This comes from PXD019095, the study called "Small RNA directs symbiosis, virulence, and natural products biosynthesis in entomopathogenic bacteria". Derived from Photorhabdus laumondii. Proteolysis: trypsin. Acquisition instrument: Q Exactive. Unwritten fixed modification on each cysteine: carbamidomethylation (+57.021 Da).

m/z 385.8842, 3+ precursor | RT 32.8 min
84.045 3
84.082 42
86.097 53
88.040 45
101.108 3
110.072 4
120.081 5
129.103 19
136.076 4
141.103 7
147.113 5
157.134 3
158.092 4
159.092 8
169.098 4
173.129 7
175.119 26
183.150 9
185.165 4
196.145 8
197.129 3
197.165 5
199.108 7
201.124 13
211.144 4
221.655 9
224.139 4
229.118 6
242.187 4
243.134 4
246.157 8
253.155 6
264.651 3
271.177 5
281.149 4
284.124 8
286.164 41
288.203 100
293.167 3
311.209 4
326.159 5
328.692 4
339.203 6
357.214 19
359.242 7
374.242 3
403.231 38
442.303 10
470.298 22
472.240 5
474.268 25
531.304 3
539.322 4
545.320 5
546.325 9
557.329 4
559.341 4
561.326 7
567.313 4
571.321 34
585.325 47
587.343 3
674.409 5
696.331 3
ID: KLDIDPADIR
Posterior probability: 99%
Could also be: none found
Modified residues: none
Precursor mass error: +1.1 ppm
Explained intensity: 74%
Bond coverage: 8 of 9
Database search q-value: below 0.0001
Source protein: MBL fold metallo-hydrolase (GPY51_14655, A0A6L9JMN9)
Protein positions: 81-90
Fragment ions: y1 at 175.12 | y2 at 288.20 | y3 at 403.23 | y4 at 474.27 | y5 at 571.32 | y5^2 at 286.16 | b2 at 242.19 | b3 at 357.21 | b4 at 470.30 | b5 at 585.33 | b5^2 at 293.17 | y1-NH3 at 158.09 | y2-NH3 at 271.18 | b3-H2O at 339.20 | b5-H2O at 567.31 | a1 at 101.11 | a4 at 442.30 | a5 at 557.33 | int PA-CO at 141.10 | int PA at 169.10 | int LD-CO at 201.12 | int LD at 229.12 | int DPA at 284.12 | imm. K-NH3 at 84.08 | imm. L/I at 86.10 | imm. D at 88.04